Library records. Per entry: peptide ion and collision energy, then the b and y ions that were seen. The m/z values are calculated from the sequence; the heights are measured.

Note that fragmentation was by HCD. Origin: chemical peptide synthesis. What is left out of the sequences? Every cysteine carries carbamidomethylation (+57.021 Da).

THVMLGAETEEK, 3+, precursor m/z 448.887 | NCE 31
147.113 | 100 y1
239.114 | 14 b2
253.626 | 1 y4^2
276.155 | 18 y2
318.148 | 2 y5^2
320.168 | 3 b6^2
338.182 | 35 b3
355.686 | 2 b7^2
405.198 | 6 y3
469.223 | 28 b4
506.246 | 27 y4
535.253 | 1 b10^2
582.307 | 7 b5
635.288 | 26 y5
639.328 | 25 b6
706.325 | 10 y6
710.365 | 8 b7
763.347 | 14 y7
839.408 | 1 b8
876.431 | 1 y8

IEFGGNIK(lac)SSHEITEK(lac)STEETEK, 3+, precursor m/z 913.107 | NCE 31
147.113 | 17 y1
243.134 | 100 b2
276.155 | 9 y2
377.203 | 14 y3
390.202 | 12 b3
447.224 | 3 b4
466.248 | 3 b8^2
506.246 | 10 y4
512.246 | 3 y8^2
618.288 | 4 b6
621.809 | 1 b11^2
635.288 | 12 y5
731.372 | 2 b7
736.336 | 8 y6
793.396 | 1 b14^2
816.884 | 8 y13^2
823.368 | 33 y7
860.400 | 2 y14^2
903.916 | 8 y15^2
931.488 | 1 b8
1001.492 | 1 b17^2
1003.974 | 18 y16^2
1018.520 | 1 b9
1023.484 | 7 y8
1060.516 | 5 y17^2
1105.552 | 1 b10
1117.537 | 3 y18^2
1146.048 | 9 y19^2
1152.527 | 8 y9
1174.559 | 34 y20^2
1242.611 | 6 b11
1248.093 | 47 y21^2
1253.574 | 24 y10
1296.103 | 1 b22^2
1312.614 | 8 y22^2
1366.658 | 5 y11
1484.738 | 1 b13
1495.701 | 14 y12
1632.760 | 3 y13
1714.828 | 1 b15
1719.792 | 1 y14
1806.824 | 6 y15

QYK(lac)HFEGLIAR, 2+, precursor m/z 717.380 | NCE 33
175.119 | 87 y1
246.156 | 12 y2
471.761 | 19 y8^2
492.245 | 40 b3
529.346 | 27 y5
658.388 | 36 y6
805.457 | 100 y7
942.516 | 98 y8
1142.632 | 43 y9

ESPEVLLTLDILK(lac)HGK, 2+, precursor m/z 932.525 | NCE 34
147.113 | 34 y1
204.134 | 9 y2
217.082 | 12 b2
314.135 | 15 b3
341.193 | 80 y3
443.177 | 30 b4
541.309 | 48 y4
542.246 | 24 b5
654.393 | 17 y5
655.330 | 21 b6
767.477 | 17 y6
824.488 | 9 y14^2
882.504 | 44 y7
995.588 | 35 y8
1096.636 | 100 y9
1209.720 | 70 y10
1322.804 | 68 y11
1421.873 | 24 y12

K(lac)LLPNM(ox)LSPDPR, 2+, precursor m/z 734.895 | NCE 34
175.119 | 31 y1
272.172 | 100 y2
314.207 | 11 b2
427.292 | 5 b3
898.507 | 25 b7
985.539 | 24 b8

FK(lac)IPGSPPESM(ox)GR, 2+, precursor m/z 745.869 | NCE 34
175.119 | 10 y1
232.140 | 1 y2
348.192 | 100 b2
395.182 | 9 y7^2
438.698 | 1 y8^2
461.276 | 19 b3
466.208 | 3 y4
515.735 | 9 y10^2
572.277 | 2 y11^2
692.303 | 3 y6
789.356 | 16 y7
876.388 | 3 y8
933.409 | 6 y9
1030.462 | 89 y10
1143.546 | 8 y11

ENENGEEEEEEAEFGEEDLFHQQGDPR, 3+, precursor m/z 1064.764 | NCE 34
175.119 | 20 y1
244.093 | 7 b2
272.172 | 100 y2
373.135 | 1 b3
572.279 | 3 y5
700.337 | 3 y6
837.396 | 5 y7
984.465 | 1 y8
1097.549 | 2 y9
1341.618 | 2 y11
1527.682 | 2 y13